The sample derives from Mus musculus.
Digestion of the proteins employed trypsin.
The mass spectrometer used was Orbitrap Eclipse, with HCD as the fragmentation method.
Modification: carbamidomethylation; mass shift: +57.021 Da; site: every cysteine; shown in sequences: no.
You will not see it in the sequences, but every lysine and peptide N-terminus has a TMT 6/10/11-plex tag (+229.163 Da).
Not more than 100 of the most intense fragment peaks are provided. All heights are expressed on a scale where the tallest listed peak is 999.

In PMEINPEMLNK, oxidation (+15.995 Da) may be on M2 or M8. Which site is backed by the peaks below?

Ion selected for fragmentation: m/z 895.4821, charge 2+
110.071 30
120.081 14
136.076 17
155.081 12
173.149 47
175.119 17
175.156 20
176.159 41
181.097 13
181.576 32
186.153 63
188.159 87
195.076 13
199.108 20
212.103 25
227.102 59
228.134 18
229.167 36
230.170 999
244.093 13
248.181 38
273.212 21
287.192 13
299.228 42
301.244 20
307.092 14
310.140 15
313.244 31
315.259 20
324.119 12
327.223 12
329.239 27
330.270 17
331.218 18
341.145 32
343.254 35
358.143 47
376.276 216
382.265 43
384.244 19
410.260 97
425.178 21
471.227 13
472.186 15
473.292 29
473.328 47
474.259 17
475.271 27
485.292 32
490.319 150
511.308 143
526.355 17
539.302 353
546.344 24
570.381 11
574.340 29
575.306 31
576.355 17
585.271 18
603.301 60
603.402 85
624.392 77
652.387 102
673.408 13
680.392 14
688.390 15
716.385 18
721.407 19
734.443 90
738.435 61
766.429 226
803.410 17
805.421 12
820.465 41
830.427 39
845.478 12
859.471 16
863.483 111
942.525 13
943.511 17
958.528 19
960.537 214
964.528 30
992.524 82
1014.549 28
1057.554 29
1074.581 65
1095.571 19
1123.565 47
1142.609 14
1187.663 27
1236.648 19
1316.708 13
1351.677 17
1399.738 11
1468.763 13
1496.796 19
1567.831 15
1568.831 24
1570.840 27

Modification at M2 explains y4 at 734.443, y5 at 863.483 and y6 at 960.537; modification at M8 does not. So it is M2: PM(ox)EINPEMLNK.

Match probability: 99%
Peak annotations: {"230.170": "cleaved tag", "539.302": "b3-CH4SO", "766.429": "b5-CH4SO", "376.276": "y1", "960.537": "y6", "490.319": "y2", "863.483": "y5", "652.387": "b4-CH4SO", "410.260": "b2-CH4SO", "734.443": "y4", "603.402": "y3", "992.524": "b7-CH4SO", "1074.581": "y7", "603.301": "b3", "358.143": "PEM internal", "1123.565": "b8-CH4SO", "299.228": "a1", "830.427": "b5", "341.145": "NPE internal", "575.306": "a3", "473.292": "y2-NH3", "1057.554": "y7-NH3", "1187.663": "y8", "1236.648": "b9-CH4SO", "716.385": "b4", "585.271": "PEMLN internal", "943.511": "y6-NH3", "474.259": "b2", "472.186": "NPEM internal", "688.390": "a4", "942.525": "y6-H2O", "471.227": "PEML internal", "1316.708": "y9", "845.478": "y5-H2O", "327.223": "b1", "1399.738": "y10-CH4SO"}